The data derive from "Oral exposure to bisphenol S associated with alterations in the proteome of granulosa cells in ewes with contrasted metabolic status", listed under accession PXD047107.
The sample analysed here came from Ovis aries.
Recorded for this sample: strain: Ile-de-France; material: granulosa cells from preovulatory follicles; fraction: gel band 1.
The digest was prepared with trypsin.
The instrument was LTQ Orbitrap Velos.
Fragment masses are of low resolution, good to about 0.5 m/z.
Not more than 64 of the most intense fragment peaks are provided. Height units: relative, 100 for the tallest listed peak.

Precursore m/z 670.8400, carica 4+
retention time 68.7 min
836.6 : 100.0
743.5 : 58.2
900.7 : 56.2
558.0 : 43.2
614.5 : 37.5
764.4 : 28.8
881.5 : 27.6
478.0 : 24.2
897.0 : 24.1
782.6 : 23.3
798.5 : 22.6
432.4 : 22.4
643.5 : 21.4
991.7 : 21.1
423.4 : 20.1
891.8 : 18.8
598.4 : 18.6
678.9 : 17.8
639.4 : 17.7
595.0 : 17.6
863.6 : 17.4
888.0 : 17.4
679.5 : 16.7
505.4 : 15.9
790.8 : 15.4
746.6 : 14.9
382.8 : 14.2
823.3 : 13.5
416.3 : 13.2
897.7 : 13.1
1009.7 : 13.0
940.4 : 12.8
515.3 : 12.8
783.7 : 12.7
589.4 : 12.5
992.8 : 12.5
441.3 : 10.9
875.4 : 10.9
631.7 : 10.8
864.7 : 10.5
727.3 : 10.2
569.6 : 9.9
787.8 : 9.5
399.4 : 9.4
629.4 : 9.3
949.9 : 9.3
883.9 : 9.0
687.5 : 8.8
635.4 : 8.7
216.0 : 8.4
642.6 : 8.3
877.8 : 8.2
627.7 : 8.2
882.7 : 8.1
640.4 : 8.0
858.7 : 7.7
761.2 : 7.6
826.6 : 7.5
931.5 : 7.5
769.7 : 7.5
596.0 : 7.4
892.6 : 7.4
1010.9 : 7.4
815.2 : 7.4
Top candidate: EIRPNATVQWEELC[Carbamidomethyl]RPWVSGPR - 0.99
Share of listed intensity explained: 52%
Cleavages seen: 10 of 21
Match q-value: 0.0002
Observed mass: 2679.331 Da
Fragment annotation: y4 416.3; b8^2 441.3; y8^2 478.0; b9^2 505.4; y5 515.3; y9^2 or y13^3 558.0; b10^2 598.4; y10^2 614.5; y11^2 678.9; b12^2 727.3; y12^2 743.5; b7-H2O 764.4; b7 782.6; b7 M+1 783.7; y7 798.5; y13^2 836.6; b8 881.5; b8 M+1 882.7; y14^2 900.7; y15^2 949.9; b9 1009.7